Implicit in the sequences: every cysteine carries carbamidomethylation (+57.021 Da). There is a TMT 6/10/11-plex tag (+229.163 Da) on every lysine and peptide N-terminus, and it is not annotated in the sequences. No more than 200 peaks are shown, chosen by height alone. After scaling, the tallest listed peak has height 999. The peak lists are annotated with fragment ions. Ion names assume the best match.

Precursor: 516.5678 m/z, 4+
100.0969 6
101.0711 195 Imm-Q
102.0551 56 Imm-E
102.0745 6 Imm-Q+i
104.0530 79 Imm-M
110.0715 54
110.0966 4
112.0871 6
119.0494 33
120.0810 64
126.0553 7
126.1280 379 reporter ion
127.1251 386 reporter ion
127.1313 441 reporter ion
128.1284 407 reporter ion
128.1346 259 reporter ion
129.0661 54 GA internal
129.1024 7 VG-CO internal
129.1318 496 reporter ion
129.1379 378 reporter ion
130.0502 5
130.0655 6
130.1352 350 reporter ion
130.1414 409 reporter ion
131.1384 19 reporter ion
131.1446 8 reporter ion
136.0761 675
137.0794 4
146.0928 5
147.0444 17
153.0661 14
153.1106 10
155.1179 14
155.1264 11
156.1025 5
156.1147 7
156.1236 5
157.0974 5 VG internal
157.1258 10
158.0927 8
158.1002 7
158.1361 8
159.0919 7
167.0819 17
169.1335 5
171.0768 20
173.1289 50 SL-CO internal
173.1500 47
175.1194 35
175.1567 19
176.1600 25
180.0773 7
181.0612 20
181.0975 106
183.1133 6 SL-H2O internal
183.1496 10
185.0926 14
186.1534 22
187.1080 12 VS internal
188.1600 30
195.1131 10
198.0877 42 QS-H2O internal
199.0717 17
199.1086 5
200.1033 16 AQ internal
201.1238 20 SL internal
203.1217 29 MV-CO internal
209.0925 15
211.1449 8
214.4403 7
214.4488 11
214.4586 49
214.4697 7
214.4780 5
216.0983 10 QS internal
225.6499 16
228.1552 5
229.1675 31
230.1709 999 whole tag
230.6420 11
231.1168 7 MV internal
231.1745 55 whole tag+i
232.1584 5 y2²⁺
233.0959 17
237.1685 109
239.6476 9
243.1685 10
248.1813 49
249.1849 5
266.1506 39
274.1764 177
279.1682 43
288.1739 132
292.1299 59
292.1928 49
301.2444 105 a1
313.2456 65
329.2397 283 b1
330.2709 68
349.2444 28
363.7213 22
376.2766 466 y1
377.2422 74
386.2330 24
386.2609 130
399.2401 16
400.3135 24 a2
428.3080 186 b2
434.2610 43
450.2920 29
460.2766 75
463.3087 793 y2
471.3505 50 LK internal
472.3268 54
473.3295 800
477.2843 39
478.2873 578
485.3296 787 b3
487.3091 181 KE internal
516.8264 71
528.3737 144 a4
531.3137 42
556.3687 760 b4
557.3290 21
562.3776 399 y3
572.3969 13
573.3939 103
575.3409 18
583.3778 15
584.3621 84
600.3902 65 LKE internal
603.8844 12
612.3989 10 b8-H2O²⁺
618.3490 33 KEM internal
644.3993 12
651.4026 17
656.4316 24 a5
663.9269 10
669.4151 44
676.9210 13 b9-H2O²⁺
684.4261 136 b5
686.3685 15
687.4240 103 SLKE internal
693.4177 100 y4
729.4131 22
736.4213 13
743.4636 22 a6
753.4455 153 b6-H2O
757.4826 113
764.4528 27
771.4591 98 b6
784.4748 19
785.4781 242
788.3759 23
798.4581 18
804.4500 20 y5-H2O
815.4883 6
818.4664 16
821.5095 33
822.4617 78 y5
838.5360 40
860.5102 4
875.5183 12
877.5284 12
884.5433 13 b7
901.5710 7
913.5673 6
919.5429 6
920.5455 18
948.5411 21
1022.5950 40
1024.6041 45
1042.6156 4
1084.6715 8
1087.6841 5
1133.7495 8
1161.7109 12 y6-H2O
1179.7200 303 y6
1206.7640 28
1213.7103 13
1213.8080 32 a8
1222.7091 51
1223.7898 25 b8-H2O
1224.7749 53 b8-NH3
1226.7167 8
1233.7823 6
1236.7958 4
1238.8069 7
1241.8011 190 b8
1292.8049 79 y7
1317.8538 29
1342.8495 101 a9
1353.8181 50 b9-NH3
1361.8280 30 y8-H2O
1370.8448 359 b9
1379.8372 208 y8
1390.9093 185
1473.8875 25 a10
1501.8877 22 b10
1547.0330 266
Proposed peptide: VVGAQSLKEMVSK, very high
Modifications: only the fixed ones
Molecular formula: C83[13C]12H166N19[15N]3O25S
Theoretical neutral mass: 2062.2429 Da
Matched intensity: 66%
Backbone bonds with an ion: 12 of 12
Precursor neutral mass: 2062.242 Da
Residues whose order the peaks leave open: none

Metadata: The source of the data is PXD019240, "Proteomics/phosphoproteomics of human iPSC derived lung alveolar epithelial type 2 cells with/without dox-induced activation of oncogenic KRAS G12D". The sample was obtained from Homo sapiens. Recorded for this sample: strain: iPSC line with NKX2-1 GFP and SFTPC tdTomato reporters; material: iPSC-derived alveolar epithelial type 2 cells; genotype: doxycycline-inducible KRAS G12D in AAVS1; extract: whole proteome; tmt mix: doxycycline vs vehicle. The peptides come from proteins digested with trypsin. Instrument | Q Exactive HF-X. These are deconvoluted peaks, so an ion of higher charge, the precursor included, can appear at its 1+ m/z.